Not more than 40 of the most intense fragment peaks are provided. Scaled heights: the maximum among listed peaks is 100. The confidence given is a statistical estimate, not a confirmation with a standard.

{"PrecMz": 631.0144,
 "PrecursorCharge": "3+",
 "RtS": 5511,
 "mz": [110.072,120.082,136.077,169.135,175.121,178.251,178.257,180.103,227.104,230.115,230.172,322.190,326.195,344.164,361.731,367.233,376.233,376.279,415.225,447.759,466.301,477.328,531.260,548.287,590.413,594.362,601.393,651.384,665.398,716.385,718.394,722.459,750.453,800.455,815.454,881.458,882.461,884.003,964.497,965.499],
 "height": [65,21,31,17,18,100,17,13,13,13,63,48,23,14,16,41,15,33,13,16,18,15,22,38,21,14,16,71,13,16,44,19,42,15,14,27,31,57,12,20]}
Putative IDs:
1. [TMT6plex]-HVAGGVLM[Oxidation]YGIPEFR	99%
Modified residues: a TMT 6/10/11-plex tag on the N-terminus and oxidation on M8 | Chemical formula: C84[13C]4H136N21[15N]O22S | Error: +10.0 ppm | Cleavages seen: 10 of 14 | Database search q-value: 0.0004 | Protein match: Glutamate synthase (NADPH), homotetrameric (Dhaf_3501, B8FQ58) | Taxon: Desulfitobacterium hafniense | Measured neutral mass: 1890.021 Da | Termini: one end was not made by the enzyme
Fragment ions: 110.072 is Imm-H; 120.082 is Imm-F; 136.077 is Imm-Y; 175.121 is y1; 227.104 is internal PE; 230.172 is whole tag; 322.190 is y2; 326.195 is b5^2; 367.233 is b1; 466.301 is b2; 531.260 is y4-NH3; 548.287 is y4; 594.362 is b4; 651.384 is b5; 718.394 is y6; 722.459 is a6; 750.453 is b6; 881.458 is y7; 964.497 is y8-CH4SO

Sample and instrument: Taxon: Desulfitobacterium hafniense DCB-2. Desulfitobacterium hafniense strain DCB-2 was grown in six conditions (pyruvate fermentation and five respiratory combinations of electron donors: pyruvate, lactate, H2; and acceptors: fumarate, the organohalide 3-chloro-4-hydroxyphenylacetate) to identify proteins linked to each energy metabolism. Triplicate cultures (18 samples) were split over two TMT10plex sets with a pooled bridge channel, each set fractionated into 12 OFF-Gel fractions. The sample: strain: DCB-2; material: cells; extract: OFF-Gel peptide fraction; fraction: 09. Cleavage enzyme: trypsin. Spectra were acquired by HCD fragmentation; the instrument was Orbitrap Fusion Lumos.